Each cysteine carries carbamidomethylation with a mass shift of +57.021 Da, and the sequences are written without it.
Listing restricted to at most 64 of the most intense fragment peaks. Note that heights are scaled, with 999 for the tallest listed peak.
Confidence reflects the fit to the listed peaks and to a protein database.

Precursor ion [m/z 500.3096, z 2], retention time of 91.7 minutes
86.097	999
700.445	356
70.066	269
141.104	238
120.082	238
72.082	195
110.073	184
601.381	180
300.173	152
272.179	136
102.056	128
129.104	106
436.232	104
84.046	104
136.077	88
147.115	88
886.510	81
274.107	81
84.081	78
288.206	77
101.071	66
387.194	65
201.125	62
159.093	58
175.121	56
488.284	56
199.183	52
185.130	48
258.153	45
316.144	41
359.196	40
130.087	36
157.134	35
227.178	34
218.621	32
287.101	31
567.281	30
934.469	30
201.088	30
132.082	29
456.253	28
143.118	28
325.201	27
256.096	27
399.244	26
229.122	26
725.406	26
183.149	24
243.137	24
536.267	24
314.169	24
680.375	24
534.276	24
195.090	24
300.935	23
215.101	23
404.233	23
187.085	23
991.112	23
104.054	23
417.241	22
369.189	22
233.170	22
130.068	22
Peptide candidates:
1) IWVLAELR (firm)
Mods: none
Elemental formula: C48H78N12O11
Theoretical neutral mass: 998.5913 Da
Matched intensity: 52%
Protein match: AP-1 complex subunit beta-1 (AP1B1, Q10567)
Protein positions: 906-913
Peptide ends: one end was not made by the enzyme
Ion assignments:
86.097	999 imm. L/I
700.445	356 y_6
70.066	269 ?
141.104	238 ?
120.082	238 ?
72.082	195 imm. V
110.073	184 ?
601.381	180 y_5
300.173	152 b_2
272.179	136 a_2
102.056	128 imm. E
129.104	106 ?
436.232	104 ?
84.046	104 imm. E-H2O
136.077	88 ?
147.115	88 ?
886.510	81 y_7
274.107	81 ?
84.081	78 ?
288.206	77 y_2
101.071	66 ?
387.194	65 ?
201.125	62 ?
159.093	58 imm. W
175.121	56 y_1
488.284	56 y_4
199.183	52 ?
185.130	48 internal LA
258.153	45 ?
316.144	41 ?
359.196	40 ?
130.087	36 ?
157.134	35 internal LA-CO
227.178	34 ?
218.621	32 ?
287.101	31 ?
567.281	30 ?
934.469	30 ?
201.088	30 internal AE
132.082	29 ?
456.253	28 ?
143.118	28 ?
325.201	27 ?
256.096	27 ?
399.244	26 b_3
229.122	26 ?
725.406	26 ?
183.149	24 ?
243.137	24 internal EL
536.267	24 ?
314.169	24 ?
680.375	24 ?
534.276	24 ?
195.090	24 ?
300.935	23 ?
215.101	23 ?
404.233	23 ?
187.085	23 ?
991.112	23 ?
104.054	23 ?
417.241	22 y_3
369.189	22 ?
233.170	22 ?
130.068	22 ?

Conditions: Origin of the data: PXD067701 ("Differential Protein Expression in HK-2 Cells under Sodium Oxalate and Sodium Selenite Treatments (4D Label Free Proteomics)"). Taxon: Homo sapiens. The peptides come from proteins digested with trypsin. Instrument and fragmentation method: Q Exactive, HCD.